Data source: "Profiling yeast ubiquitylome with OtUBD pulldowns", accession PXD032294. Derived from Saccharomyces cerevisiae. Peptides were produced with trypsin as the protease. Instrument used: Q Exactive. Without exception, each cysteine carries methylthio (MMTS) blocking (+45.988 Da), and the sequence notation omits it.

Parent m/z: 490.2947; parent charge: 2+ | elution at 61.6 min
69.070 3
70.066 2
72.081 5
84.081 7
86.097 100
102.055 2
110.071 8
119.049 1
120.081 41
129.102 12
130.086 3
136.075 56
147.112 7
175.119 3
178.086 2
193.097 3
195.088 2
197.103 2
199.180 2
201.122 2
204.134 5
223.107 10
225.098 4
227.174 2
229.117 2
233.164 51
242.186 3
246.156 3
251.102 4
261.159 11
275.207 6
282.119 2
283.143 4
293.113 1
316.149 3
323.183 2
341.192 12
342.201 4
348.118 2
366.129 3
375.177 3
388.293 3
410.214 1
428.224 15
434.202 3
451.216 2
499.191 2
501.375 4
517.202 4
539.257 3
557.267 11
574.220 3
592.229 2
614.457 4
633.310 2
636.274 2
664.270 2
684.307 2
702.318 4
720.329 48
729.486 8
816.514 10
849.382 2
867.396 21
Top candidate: YSDILLKK
Posterior probability: 0.99
Other contenders: none found
Calculated mass: 978.5750 Da; Intensity explained: 44%; Cleavages seen: 7 of 7; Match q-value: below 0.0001; Protein match: Cell division control protein 53 (CDC53, Q12018); Observed mass: 978.575 Da
Ion assignments: 147.11: y1, 275.21: y2, 388.29: y3, 501.38: y4, 614.46: y5, 729.49: y6, 816.51: y7, 251.10: b2, 366.13: b3, 129.10: y1-H2O, 130.09: y1-NH3, 348.12: b3-H2O, 223.11: a2, 316.15: internal SDI, 342.20: internal DIL, 84.08: imm K-NH3, 86.10: imm L/I, 136.08: imm Y